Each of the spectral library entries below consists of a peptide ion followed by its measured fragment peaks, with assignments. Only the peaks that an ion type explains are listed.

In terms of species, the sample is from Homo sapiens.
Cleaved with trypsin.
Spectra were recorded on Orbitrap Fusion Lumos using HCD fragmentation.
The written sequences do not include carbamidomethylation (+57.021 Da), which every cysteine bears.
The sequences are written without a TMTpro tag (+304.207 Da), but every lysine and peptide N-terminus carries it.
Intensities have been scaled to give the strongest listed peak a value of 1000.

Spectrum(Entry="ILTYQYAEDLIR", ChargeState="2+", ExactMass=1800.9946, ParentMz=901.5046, peakList=[(136.075, 162, "imm(Y)"), (175.118, 364, "y(1)+"), (288.202, 232, "y(2)+"), (305.214, 315, "whole tag"), (390.303, 388, "a(1)+"), (401.286, 765, "y(3)+"), (418.298, 788, "b(1)+"), (516.313, 336, "y(4)+"), (531.382, 294, "b(2)+"), (632.430, 241, "b(3)+"), (795.493, 164, "b(4)+"), (879.457, 127, "y(7)+"), (892.500, 120, "precursor-H2O++"), (923.551, 391, "b(5)+"), (1007.513, 130, "y(8)+"), (1086.616, 113, "b(6)+"), (1170.577, 278, "y(9)+"), (1271.625, 453, "y(10)+"), (1384.709, 1000, "y(11)+"), (1401.719, 275, "b(9)+")])
Chance of being right: 99%

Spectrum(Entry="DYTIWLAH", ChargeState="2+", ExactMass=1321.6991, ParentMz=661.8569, peakList=[(110.071, 219, "imm(H)"), (136.076, 61, "imm(Y)"), (156.077, 826, "y(1)+"), (159.092, 397, "imm(W)"), (209.103, 94, "y(2)-H2O+"), (227.114, 433, "y(2)+"), (305.214, 78, "whole tag"), (340.198, 89, "y(3)+"), (420.241, 137, "b(1)+"), (526.277, 73, "y(4)+"), (583.305, 77, "b(2)+"), (666.341, 76, "b(3)-H2O+"), (684.352, 390, "b(3)+"), (769.440, 82, "a(4)+"), (779.425, 99, "b(4)-H2O+"), (797.436, 1000, "b(4)+"), (955.519, 147, "a(5)+"), (983.514, 576, "b(5)+"), (1068.604, 42, "a(6)+"), (1096.598, 330, "b(6)+"), (1167.634, 222, "b(7)+")])
Chance of being right: 99%